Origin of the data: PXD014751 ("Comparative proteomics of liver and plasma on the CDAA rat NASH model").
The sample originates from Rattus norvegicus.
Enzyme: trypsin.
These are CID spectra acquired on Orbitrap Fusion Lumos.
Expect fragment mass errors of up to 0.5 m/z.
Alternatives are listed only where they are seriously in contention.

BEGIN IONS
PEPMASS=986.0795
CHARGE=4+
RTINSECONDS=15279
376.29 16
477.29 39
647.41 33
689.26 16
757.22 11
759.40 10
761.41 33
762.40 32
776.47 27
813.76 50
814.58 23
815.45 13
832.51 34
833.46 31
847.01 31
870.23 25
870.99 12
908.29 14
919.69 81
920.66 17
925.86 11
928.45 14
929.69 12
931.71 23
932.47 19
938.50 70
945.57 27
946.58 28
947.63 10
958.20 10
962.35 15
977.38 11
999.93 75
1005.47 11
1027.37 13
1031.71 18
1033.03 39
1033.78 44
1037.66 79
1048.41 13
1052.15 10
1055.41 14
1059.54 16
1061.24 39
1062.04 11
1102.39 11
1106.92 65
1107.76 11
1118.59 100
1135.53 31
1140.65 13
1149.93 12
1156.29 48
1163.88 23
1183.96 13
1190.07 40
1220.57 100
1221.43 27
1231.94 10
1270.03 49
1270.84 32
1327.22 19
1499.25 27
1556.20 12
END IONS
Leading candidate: [TMT6plex]-LLTSDPK[TMT6plex]VEAILVNIFGGIVNC[Carbamidomethyl]AIIANGITK[TMT6plex] - 0.99
PTMs: a TMT 6/10/11-plex tag on the N-terminus, a TMT 6/10/11-plex tag on K7, carbamidomethylation on C22 and a TMT 6/10/11-plex tag on K31 | Molecular formula: C171[13C]12H309N40[15N]3O49S | Calculated monoisotopic mass: 3940.3044 Da | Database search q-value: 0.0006 | Taxon: Rattus norvegicus | Neutral mass: 3940.289 Da | Residues the ladder does not order: L1-D5, P6-A10, N14-I15, C22-I24, G28-I29
Peak assignments: y1 (376.29), y2 (477.29), y4 (647.41), y5 (761.41), y6 (832.51), y7 (945.57), y19²⁺ (1102.39), b5 (759.40), b10²⁺ (757.22), b11²⁺ (813.76), b12²⁺ (870.23), b13²⁺ (919.69), b15²⁺ (1033.03), b16²⁺ (1106.92), b17²⁺ (1135.53), b18²⁺ (1163.88), b19²⁺ (1220.57), b20²⁺ (1270.03), b21²⁺ (1327.22), b24²⁺ (1499.25), y7-NH3 (928.45)